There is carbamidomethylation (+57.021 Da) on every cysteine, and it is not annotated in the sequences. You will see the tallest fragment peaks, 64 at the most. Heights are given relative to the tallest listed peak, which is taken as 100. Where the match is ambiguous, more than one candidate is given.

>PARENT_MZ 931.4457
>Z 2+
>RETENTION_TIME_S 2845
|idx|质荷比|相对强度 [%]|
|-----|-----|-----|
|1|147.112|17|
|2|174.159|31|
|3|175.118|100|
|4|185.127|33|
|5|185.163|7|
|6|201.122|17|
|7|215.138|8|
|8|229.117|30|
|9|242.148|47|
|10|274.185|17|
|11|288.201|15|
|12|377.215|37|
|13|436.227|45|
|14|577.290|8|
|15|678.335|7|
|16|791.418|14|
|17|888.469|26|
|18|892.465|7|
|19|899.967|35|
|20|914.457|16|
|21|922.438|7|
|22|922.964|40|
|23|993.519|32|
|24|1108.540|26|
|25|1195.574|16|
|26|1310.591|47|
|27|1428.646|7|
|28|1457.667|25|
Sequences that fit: {"IAGYFDSDTTLTSSEVR": "near certain, 99%"}
Molecular formula: C80H124N20O31
Share of listed intensity explained: 62%
Precursor neutral mass: 1860.877 Da
Order taken from the database: I1-A2, S13-E15
Peak annotations: {"y1": 175.118, "y12": 1310.591, "b3": 242.148, "b2": 185.127, "y9": 993.519, "int(EV)": 229.117, "y10": 1108.540, "y13": 1457.667, "int(EV-CO)": 201.122, "y2": 274.185, "y11": 1195.574, "y7": 791.418, "y5": 577.290, "int(TL)": 215.138, "y8": 892.465, "precursor-H2O++": 922.438, "y6": 678.335}

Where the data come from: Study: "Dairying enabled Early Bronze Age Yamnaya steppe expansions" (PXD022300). Conditions of this sample: organism: Homo sapiens; material: dental calculus (ancient). Proteins were subjected to digestion with trypsin. Analysis was carried out on Q Exactive HF.